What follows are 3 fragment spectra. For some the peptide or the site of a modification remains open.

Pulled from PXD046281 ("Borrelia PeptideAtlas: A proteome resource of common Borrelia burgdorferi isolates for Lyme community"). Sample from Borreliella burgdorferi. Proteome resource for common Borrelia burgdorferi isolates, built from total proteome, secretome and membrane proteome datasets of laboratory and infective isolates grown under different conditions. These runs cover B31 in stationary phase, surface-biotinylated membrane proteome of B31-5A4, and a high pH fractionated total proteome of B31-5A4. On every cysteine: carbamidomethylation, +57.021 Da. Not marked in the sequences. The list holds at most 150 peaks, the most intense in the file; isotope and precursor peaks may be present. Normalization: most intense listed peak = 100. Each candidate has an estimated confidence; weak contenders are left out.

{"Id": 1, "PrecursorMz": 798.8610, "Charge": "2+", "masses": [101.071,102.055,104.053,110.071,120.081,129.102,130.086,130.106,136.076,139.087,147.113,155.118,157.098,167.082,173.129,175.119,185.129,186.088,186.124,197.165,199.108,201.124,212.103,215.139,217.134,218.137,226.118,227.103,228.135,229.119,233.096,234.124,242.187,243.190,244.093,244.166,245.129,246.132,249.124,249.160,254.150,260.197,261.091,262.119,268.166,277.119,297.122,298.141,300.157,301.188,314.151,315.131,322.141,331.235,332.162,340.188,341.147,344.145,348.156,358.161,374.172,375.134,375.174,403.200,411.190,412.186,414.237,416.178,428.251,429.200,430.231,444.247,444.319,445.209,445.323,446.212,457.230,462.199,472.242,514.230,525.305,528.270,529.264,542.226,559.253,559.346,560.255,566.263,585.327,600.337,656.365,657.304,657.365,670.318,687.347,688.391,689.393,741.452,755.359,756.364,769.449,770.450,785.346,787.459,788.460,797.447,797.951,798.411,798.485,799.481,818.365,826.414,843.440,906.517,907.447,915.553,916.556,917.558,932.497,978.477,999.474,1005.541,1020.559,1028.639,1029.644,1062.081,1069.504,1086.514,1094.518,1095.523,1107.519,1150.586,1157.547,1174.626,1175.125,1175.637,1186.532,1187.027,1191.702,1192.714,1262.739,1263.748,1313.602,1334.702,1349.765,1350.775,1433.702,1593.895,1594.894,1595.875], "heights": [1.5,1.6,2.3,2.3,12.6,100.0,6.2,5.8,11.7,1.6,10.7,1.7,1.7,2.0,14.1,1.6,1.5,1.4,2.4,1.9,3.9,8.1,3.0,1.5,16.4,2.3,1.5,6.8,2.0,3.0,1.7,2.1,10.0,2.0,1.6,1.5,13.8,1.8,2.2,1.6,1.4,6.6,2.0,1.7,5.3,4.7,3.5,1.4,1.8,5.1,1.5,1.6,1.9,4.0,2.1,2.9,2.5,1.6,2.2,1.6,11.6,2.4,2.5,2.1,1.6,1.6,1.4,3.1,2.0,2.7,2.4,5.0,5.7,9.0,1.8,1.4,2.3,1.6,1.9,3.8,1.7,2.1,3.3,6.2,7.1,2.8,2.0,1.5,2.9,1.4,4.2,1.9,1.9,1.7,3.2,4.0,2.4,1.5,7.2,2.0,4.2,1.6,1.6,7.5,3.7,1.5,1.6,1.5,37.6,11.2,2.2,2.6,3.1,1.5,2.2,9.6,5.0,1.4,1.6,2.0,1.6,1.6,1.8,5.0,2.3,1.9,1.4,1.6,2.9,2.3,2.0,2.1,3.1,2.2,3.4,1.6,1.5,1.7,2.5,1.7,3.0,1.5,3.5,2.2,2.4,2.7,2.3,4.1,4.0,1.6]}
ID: none found

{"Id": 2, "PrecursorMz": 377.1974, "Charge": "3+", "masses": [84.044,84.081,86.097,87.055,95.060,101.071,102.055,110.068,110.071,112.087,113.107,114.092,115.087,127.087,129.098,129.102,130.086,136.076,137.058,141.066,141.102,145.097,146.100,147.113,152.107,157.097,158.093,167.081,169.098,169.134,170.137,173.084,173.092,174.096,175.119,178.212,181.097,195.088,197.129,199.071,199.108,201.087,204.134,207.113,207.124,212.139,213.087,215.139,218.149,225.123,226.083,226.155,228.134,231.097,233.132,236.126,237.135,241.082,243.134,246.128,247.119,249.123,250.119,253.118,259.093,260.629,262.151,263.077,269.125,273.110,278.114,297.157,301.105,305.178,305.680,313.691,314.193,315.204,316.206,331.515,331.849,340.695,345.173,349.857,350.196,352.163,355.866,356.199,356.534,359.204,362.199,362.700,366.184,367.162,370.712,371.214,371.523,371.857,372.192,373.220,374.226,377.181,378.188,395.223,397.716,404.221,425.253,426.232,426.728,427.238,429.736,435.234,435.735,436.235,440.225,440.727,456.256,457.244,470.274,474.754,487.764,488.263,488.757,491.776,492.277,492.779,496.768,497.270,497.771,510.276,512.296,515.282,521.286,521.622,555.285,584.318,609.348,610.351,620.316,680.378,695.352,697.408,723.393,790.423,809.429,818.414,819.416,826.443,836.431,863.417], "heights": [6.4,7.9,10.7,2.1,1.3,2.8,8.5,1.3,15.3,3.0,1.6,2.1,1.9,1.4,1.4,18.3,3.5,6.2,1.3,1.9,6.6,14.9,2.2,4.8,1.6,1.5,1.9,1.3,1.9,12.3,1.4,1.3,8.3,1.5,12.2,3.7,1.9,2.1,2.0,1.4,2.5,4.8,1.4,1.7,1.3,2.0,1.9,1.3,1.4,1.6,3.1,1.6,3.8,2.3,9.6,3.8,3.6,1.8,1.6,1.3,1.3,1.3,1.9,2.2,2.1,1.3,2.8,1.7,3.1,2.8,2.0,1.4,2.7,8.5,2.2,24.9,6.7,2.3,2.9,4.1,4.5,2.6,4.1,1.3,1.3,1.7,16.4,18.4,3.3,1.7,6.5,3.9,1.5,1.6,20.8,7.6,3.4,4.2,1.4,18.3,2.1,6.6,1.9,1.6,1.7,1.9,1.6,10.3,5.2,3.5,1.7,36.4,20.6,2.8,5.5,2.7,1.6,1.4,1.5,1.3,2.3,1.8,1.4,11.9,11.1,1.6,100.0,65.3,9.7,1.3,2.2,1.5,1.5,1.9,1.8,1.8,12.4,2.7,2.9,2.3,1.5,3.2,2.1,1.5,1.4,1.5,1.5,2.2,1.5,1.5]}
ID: M(+15.99)IENPRPTR
Confidence: 99%
Other candidates: none in contention
Explained peaks: 84.044 = immonium E-18, 86.097 = immonium L/I, 87.055 = immonium N, 102.055 = immonium E, 112.087 = immonium R-17, 158.093 = y1-17, 175.119 = y1, 197.129 = b2-64, 233.132 = a2, 305.178 = y5-17(2+), 305.680 = y5-17(2+)+i, 313.691 = y5(2+), 314.193 = y5(2+)+i, 355.866 = parent-64(3+), 356.199 = parent-64(3+)+i, 356.534 = parent-64(3+)+2i, 362.199 = y6-17(2+), 362.700 = y6-17(2+)+i, 370.712 = y6(2+), 371.214 = y6(2+)+i, 371.523 = parent-17(3+), 371.857 = parent-17(3+)+i, 372.192 = parent-17(3+)+2i, 373.220 = y3, 374.226 = y3+i, 426.232 = y7-18(2+), 426.728 = y7-18(2+)+i, 435.234 = y7(2+), 435.735 = y7(2+)+i, 436.235 = y7(2+)+2i, 491.776 = y8(2+), 492.277 = y8(2+)+i, 492.779 = y8(2+)+2i, 512.296 = y4-17, 609.348 = y5-17, 610.351 = y5-17+i, 723.393 = y6-17, 790.423 = b7-64

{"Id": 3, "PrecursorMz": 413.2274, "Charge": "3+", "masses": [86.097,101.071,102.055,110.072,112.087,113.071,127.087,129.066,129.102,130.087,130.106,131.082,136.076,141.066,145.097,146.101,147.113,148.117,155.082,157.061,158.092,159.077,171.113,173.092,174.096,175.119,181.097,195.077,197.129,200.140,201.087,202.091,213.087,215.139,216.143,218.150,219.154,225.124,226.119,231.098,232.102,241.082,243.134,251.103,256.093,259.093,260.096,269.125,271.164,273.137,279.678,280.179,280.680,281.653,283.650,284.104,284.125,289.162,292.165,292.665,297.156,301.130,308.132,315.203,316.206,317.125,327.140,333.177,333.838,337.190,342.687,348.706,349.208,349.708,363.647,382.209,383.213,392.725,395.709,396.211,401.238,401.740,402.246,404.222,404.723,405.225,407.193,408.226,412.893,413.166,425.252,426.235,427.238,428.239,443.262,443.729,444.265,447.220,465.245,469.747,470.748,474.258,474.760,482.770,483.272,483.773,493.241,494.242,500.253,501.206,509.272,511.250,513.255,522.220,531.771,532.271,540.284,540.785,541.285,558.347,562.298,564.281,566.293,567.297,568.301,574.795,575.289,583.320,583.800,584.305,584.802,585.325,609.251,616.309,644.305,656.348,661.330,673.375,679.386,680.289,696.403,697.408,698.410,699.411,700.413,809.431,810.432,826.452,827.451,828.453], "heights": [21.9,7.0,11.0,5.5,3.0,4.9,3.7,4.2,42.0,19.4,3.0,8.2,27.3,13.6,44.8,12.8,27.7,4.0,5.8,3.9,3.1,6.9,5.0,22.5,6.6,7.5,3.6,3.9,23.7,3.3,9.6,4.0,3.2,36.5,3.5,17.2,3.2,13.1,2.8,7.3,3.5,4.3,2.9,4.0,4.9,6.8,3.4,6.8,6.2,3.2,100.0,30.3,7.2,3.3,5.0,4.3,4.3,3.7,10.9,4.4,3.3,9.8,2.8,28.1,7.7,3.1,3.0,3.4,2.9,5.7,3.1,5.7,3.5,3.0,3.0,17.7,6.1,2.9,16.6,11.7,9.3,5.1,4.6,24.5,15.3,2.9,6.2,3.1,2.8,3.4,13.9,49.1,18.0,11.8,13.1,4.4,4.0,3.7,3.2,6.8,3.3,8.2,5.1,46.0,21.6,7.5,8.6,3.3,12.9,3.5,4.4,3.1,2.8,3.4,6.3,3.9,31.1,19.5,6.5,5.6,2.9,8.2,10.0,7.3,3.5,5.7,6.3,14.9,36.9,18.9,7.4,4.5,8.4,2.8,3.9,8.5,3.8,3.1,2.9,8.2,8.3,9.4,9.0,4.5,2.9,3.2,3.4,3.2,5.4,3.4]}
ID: (+42.01)-LNRDIFFAAK as its M+1 isotope
Confidence: 55%
Other candidates: (+42.01)-LN(+0.98)RDIFFAAK (prob. 35%)
Either deamidation, or the instrument picked a heavier isotope.
Explained peaks, taking the likeliest candidate: 86.097 = immonium L/I, 112.087 = immonium R-17, 129.102 = y1-18, 130.087 = y1-17, 130.106 = y1-18+i, 145.097 = y3(2+), 147.113 = y1, 148.117 = y1+i, 200.140 = y2-18, 218.150 = y2, 219.154 = y2+i, 283.650 = y5-17(2+), 292.165 = y5(2+), 292.665 = y5(2+)+i, 348.706 = y6(2+), 349.208 = y6(2+)+i, 349.708 = y6(2+)+2i, 408.226 = b3-18, 412.893 = parent(3+), 426.235 = b3, 427.238 = b3+i, 566.293 = y5-17, 567.297 = y5-17+i, 568.301 = y5-17+2i, 583.320 = y5, 679.386 = y6-17, 696.403 = y6, 697.408 = y6+i